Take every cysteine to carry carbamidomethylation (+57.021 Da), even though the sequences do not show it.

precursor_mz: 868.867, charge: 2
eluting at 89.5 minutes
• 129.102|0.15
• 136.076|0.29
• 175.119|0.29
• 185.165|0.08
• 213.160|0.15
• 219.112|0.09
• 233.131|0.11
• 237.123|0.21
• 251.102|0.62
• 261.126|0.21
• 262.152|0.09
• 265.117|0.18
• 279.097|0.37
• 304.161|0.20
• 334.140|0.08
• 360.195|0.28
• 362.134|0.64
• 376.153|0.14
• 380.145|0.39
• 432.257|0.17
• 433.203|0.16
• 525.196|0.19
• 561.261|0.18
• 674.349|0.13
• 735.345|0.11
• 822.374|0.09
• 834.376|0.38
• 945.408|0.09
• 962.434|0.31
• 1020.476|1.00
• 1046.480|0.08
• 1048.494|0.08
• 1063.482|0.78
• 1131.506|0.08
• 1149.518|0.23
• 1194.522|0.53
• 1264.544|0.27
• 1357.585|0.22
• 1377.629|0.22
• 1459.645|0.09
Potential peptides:
  DYTYMTQCLQEER, 99%
Modified residues: only the fixed ones; Calculated monoisotopic mass: 1735.7182 Da; Matched intensity: 62%; Species: Mus musculus; Precursor neutral mass: 1735.719 Da; Stretches of unproven order: D1-Y2
Ion assignments: 1063.482 (y8); 362.134 (b3-H2O); 251.102 (a2); 1194.522 (y9); 380.145 (b3); 834.376 (y6); 279.097 (b2); 962.434 (y7); 175.119 (y1); 136.076 (Y immonium); 1357.585 (y10); 237.123 (int. YT-CO); 304.161 (y2); 525.196 (b4-H2O); 561.261 (y4); 265.117 (int. YT); 433.203 (y3); 674.349 (y5); 945.408 (y7-NH3)

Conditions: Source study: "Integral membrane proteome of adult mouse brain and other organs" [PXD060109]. The analysed material came from Mus musculus. Recorded for this sample: genotype: wild type; material: lung; extract: integral membrane fraction (carbonate-extracted); time: adult. Proteins were subjected to digestion with trypsin.